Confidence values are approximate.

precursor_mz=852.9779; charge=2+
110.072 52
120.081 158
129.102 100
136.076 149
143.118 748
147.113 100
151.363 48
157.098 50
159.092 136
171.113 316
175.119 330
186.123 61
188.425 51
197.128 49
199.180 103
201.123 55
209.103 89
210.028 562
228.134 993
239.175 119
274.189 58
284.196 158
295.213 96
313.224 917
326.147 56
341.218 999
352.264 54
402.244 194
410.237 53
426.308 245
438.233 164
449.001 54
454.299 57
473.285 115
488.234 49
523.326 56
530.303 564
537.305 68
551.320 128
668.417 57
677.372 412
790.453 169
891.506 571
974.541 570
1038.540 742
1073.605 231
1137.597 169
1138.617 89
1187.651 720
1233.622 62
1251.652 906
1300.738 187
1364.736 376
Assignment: GLGIINVM[+15.9949]TLFGAGAVR
Reliability: very strong, 99%
Competing matches: none
Modifications: oxidation on M8 | Chemical formula: C76H129N21O21S | Bond coverage: 14 of 16 | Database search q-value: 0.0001 | Protein: HPr kinase/phosphorylase (hprK, O34483) | Position in protein: 205-221 | Order taken from the database: G1-L2, G14-A15
Fragment ions: 120.081 imm(F) | 143.118 a2 | 171.113 b2 | 175.119 y1 | 228.134 b3 | 274.189 y2 | 284.196 int LGI | 313.224 a4 | 341.218 b4 | 402.244 y4 | 426.308 a5 | 454.299 b5 | 473.285 y5 | 530.303 y6 | 551.320 b6-NH3 | 677.372 y7 | 790.453 y8 | 891.506 y9 | 974.541 y10-CH4SO | 1038.540 y10 | 1073.605 y11-CH4SO | 1137.597 y11 | 1187.651 y12-CH4SO | 1251.652 y12 | 1300.738 y13-CH4SO | 1364.736 y13

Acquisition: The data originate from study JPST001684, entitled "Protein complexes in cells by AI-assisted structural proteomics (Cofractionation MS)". Taxon: Bacillus subtilis subsp. subtilis str. 168. Recorded for this sample: strain: 168. Proteolysis was carried out with trypsin. The mass spectrometer used for acquisition was Q Exactive.